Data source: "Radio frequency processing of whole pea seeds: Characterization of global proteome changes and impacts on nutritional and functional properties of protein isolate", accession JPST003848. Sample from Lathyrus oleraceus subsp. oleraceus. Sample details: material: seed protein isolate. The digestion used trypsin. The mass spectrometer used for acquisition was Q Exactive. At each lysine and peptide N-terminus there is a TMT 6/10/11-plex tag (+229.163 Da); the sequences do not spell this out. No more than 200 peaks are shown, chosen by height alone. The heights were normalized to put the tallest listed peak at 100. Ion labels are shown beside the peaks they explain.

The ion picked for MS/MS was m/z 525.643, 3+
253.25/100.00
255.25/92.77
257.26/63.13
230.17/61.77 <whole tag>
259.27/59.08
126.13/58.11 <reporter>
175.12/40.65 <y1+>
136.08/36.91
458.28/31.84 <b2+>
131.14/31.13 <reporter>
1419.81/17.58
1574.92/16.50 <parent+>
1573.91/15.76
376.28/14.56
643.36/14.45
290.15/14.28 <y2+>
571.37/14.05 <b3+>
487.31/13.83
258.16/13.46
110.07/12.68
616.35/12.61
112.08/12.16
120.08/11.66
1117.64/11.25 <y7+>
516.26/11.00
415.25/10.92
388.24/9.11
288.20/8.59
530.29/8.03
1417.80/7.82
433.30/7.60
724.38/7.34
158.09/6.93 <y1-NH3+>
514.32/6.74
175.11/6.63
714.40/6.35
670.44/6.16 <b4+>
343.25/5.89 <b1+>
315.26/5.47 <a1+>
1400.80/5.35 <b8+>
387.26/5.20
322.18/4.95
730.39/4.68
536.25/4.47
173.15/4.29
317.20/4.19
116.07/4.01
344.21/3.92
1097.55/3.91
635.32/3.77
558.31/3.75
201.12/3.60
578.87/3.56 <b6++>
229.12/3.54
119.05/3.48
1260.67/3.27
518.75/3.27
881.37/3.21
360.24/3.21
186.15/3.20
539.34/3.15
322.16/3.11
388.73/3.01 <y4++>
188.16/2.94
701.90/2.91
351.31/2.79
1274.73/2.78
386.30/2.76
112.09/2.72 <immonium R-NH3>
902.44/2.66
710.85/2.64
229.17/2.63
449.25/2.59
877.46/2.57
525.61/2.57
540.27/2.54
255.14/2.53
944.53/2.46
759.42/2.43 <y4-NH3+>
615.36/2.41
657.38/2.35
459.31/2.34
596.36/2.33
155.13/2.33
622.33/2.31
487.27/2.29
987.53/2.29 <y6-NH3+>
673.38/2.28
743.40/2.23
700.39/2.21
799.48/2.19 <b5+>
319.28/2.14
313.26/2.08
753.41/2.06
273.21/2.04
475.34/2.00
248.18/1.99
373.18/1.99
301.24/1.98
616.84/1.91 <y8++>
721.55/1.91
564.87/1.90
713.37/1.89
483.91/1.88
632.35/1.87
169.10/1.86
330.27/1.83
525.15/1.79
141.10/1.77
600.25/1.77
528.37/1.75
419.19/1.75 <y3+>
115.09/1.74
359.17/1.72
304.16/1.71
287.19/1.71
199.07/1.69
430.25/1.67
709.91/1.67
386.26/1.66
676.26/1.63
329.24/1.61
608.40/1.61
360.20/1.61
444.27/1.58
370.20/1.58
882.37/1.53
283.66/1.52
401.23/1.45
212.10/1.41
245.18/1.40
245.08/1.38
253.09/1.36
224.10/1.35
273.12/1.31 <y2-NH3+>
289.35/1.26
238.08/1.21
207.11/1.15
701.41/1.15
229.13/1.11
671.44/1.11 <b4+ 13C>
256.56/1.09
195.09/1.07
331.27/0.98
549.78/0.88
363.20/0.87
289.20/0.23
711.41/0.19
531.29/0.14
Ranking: {"IDIVEKEDR": "99%"}
Theoretical neutral mass: 1573.9081 Da; Backbone bonds with an ion: 8 of 8; Protein: Saposin B-type domain-containing protein (KIW84_011263, A0A9D4YM86); Species: Pisum sativum